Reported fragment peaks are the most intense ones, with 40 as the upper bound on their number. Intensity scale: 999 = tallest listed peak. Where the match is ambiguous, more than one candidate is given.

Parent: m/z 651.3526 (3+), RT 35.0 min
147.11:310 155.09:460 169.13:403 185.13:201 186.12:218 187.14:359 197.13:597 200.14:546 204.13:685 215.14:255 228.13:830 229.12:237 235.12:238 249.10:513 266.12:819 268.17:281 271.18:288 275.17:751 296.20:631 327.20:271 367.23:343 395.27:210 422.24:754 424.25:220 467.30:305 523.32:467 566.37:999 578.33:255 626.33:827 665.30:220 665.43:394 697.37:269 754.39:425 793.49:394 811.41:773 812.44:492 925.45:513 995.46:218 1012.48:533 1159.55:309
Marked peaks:
147.11 y1+
204.13 y2+
275.17 y3+
422.24 y4+
626.33 y6+
697.37 y7+
754.39 y8+
811.41 y9+
925.45 y10+
1012.48 y11+
1159.55 y12+
200.14 b2+
271.18 b3+
467.30 b5+
566.37 b6+
665.43 b7+
793.49 b8+
186.12 y2-H2O+
995.46 y11-NH3+
169.13 internal PV-CO
197.13 internal PV
228.13 internal VQ
268.17 internal APV
296.20 internal PVV
327.20 internal VVQ
367.23 internal APVV
395.27 internal PVVV
523.32 internal PVVVQ
Putative peptide: AKAPVVVQFSNGGAGFFAGK
Conf.: very high
Mods: none
Chemical formula: C91H138N24O24
Theoretical neutral mass: 1951.0316 Da
Mass error: +2.2 ppm
Bond coverage: 16 of 19
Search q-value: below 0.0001
From protein: Fructose-bisphosphate aldolase (fbaA, B6EMW3)
Protein positions: 53-72
Species: Aliivibrio salmonicida
Neutral mass: 1951.036 Da

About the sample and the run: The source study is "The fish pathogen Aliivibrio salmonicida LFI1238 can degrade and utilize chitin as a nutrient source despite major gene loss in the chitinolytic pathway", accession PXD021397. Origin (species): Aliivibrio salmonicida LFI1238. Sample conditions: strain: LFI1238; medium: minimal medium with 1% beta-chitin as sole carbon source; time: mid-exponential phase. Protease for the digest: trypsin. For these measurements the instrument was Q Exactive and fragmentation was done by HCD.